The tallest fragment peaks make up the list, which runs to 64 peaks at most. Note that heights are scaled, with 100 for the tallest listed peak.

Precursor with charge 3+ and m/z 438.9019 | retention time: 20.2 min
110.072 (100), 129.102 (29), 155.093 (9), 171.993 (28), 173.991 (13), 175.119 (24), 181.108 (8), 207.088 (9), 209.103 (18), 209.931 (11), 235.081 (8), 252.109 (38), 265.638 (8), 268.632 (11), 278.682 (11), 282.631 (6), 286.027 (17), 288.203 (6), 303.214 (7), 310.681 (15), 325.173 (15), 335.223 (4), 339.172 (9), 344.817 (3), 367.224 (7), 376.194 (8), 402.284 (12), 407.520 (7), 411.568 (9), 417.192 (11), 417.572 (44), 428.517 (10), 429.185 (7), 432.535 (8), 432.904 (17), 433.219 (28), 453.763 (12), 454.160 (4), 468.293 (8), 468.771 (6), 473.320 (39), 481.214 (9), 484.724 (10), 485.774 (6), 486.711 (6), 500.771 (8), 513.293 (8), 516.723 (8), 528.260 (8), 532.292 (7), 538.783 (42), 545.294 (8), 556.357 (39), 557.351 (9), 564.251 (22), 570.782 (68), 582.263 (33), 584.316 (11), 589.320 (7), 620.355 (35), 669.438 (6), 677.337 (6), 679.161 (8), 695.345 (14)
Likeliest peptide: HAQSGTIM[Oxidation]AVKR
Confidence: firm
Elemental formula: C54H95N19O17S
Calculated mass: 1313.6874 Da
Precursor mass error: -2.7 ppm
Cleavages seen: 9 of 11
Protein match: Dual specificity mitogen-activated protein kinase kinase 3 (MAP2K3, P46734)
Marked peaks: 110.072 = Imm-H; 417.572 = precursor-CH4SO+++; 473.320 = y4+; 556.357 = y5-CH4SO+; 620.355 = y5+; 582.263 = b6+; 175.119 = y1+; 564.251 = b6-H2O+; 209.103 = b2+; 432.904 = precursor-H2O+++; 310.681 = y5++; 695.345 = b7+; 402.284 = y3+; 278.682 = y5-CH4SO++; 339.172 = b7-H2O++; 481.214 = b5+; 545.294 = y10-NH3++; 181.108 = a2+; 589.320 = y11++; 303.214 = y2+; 367.224 = y6++; 677.337 = b7-H2O+; 669.438 = y6-CH4SO+; 282.631 = b6-H2O++; 335.223 = y6-CH4SO++

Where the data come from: Derived from Homo sapiens. Sample conditions: material: cultured breast cancer cells. The digesting enzyme was trypsin. Fragmentation used: HCD.